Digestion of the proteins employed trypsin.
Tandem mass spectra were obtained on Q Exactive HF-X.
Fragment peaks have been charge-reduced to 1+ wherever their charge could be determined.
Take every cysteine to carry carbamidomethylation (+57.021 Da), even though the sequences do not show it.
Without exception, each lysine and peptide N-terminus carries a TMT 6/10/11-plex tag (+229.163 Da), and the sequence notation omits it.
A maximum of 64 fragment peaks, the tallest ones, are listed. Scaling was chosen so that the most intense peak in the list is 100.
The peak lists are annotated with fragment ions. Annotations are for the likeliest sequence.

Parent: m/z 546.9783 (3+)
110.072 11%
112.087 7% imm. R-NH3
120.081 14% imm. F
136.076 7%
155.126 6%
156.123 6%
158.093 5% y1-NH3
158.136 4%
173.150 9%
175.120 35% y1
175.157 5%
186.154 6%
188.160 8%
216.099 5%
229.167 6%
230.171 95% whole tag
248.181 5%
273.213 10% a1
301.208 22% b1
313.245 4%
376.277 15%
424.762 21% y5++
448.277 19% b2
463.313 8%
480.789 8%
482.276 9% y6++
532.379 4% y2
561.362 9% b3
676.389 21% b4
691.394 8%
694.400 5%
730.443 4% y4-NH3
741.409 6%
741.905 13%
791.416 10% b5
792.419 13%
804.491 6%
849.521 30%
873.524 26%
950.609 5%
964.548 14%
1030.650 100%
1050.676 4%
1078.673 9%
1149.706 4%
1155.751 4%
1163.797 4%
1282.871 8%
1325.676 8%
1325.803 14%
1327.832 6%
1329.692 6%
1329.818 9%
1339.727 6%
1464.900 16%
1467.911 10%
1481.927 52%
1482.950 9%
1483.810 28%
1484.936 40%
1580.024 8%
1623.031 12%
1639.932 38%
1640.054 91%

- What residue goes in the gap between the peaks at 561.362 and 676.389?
  With a residue mass of 115.027, aspartate (D) matches the gap of 115.027.

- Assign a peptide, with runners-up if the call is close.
  AFLDDTNTKR
Conf.: 99%

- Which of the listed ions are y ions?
  y1, y2, y5 and y6.